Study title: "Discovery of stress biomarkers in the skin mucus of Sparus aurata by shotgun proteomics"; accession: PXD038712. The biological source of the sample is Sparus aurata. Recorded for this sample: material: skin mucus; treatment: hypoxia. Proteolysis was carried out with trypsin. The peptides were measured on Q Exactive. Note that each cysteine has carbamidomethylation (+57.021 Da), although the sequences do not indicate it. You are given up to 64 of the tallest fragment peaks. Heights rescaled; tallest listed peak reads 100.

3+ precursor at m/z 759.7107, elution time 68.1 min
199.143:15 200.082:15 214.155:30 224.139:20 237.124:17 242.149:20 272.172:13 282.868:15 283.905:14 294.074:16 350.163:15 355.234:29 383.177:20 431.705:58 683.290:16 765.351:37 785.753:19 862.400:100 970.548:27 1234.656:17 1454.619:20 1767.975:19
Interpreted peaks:
a2 214.155
b2-H2O 224.139
b2 242.149
b3 355.234
y6 2+ 383.177
y7 2+ 431.705
y6 765.351
y7 862.400
Call: QLIVGVNKMDSTEPPYSENR
Estimated confidence: about even, 60%
Competing matches: none found